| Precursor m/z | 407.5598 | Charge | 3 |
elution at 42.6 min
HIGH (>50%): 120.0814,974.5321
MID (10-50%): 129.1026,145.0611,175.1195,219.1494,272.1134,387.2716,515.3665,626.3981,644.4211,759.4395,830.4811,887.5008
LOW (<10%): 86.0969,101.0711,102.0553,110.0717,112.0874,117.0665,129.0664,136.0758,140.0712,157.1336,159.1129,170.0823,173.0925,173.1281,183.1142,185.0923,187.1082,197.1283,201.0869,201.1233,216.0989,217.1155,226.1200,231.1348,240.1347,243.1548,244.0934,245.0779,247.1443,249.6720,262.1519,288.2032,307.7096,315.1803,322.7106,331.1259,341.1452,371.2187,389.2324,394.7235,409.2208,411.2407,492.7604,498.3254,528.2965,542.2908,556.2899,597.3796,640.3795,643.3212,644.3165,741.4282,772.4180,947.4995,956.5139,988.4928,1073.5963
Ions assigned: y1+ +R 175.1195 | y2+ +L 288.2032 | y3+ +V 387.2716 | y4+ +K 515.3665 | y5+ +E 644.4211 | y5++ 322.7106 | y6+ +D 759.4395 | y7+ +A 830.4811 | y8+ +G 887.5008 | y9+ +S 974.5321 | y10+ +V 1073.5963 | b2+ +FV 247.1443 | y4-NH3++ 249.6720 | y5-H2O+ 626.3981 | y6-H2O+ 741.4282 | y6-H2O++ 371.2187 | y9-H2O+ 956.5139 | y10-H2O++ 528.2965 | a2+ 219.1494 | internal-GA-CO 101.0711 | internal-SG-CO 117.0665 | internal-GA 129.0664 | internal-SG 145.0611 | internal-VS-CO 159.1129 | internal-VS 187.1082 | internal-SGA 216.0989 | internal-GAD 244.0934 | internal-DE 245.0779 | internal-SGAD 331.1259 | imm. L/I 86.0969 | imm. E 102.0553 | imm. R-NH3 112.0874 | imm. F 120.0814
Top hit: FVSGADEKVLR
Match confidence: confident
Modifications: none; Elemental formula: C54H89N15O17; Calculated mass: 1219.6561 Da; Precursor mass error: +1.2 ppm; Bonds covered: 10 of 10; Protein's organism: Homo sapiens; Observed mass: 1219.658 Da

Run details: In terms of species, the sample is from Homo sapiens. The sample: extract: MHC class I immunoprecipitated peptides. No digest: the peptides were measured without adding a protease. Recorded on orbitrap.